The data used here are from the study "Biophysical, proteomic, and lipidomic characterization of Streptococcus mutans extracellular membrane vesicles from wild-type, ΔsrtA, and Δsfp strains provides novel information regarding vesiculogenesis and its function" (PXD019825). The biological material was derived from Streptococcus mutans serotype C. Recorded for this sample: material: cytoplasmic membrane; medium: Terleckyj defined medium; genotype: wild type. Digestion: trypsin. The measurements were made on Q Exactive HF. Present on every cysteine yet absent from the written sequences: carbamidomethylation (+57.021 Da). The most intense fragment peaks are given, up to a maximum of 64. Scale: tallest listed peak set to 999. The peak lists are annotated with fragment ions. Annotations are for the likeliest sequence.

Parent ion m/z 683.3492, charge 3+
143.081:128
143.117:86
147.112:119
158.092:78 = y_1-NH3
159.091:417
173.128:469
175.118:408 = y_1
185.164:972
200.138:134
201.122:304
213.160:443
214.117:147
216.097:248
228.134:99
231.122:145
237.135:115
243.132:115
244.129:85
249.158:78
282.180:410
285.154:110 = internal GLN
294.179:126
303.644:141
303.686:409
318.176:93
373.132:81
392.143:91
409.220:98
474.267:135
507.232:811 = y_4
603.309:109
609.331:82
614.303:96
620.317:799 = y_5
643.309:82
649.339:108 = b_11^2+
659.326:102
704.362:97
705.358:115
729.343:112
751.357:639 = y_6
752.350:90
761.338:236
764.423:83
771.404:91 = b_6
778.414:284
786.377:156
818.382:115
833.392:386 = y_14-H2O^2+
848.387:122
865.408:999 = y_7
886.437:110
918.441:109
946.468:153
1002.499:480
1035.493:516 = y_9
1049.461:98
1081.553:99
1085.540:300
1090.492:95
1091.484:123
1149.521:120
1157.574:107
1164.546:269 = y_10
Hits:
#1 KHVKDYIEGLNMLSNMR	confident, 99%
PTMs: none
Calculated mass: 2047.0343 Da
Source protein: alanine transaminase (yfbQ, Q8DSG1)
Organism: Streptococcus mutans
Observed mass: 2047.026 Da
Order not shown by the fragments: K1-Y6, G9-L10, S14-M16